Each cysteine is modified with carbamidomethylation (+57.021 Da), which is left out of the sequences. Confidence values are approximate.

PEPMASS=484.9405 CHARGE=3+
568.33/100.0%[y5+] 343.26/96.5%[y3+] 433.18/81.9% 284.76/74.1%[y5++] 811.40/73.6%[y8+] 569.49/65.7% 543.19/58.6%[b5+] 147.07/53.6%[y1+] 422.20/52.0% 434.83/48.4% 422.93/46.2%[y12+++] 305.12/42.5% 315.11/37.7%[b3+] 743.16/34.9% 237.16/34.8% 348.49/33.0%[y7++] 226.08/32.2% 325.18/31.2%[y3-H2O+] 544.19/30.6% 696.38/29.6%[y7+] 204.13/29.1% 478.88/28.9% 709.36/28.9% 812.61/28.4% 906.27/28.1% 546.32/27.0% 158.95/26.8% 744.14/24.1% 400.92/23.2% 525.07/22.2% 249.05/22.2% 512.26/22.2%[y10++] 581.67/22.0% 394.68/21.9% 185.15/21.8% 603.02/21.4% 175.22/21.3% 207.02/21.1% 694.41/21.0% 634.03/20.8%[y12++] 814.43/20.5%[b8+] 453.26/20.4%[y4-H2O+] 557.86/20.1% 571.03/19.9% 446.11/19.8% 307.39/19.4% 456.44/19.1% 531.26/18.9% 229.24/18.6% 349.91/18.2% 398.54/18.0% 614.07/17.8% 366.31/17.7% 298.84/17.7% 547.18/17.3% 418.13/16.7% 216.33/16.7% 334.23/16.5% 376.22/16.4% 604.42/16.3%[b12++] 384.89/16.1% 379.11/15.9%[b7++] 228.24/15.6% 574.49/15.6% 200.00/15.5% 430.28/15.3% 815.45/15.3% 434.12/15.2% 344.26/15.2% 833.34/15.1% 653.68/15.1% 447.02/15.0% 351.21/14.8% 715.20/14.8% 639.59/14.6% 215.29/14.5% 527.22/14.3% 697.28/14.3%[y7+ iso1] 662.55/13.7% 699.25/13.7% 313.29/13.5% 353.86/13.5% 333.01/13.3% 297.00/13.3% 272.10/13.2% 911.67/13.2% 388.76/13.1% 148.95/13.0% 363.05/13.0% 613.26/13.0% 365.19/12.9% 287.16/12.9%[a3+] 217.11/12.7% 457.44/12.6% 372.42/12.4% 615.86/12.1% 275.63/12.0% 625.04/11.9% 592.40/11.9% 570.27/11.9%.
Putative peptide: DAKDLVDGAPKPVK
Confidence in the match: firm, 99%
PTMs: none
Precursor mass error: +0.9 ppm
Matched intensity: 32%
Bond coverage: 11 of 13
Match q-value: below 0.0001
Protein: Large ribosomal subunit protein bL12 (rplL, D6GQ77)
Location: 84-97
Neutral mass: 1451.800 Da
Residues the ladder does not order: D1-A2, P10-K11

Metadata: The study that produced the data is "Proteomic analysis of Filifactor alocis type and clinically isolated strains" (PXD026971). The biological material was derived from Filifactor alocis. The sample: material: cells; medium: fastidious anaerobe agar; time: 3 days; extract: tryptic digest (PreOmics iST). Protease for the digest: trypsin. Mass spectrometer Orbitrap Fusion, fragmentation HCD. The fragment scans are low resolution (about ±0.5 m/z).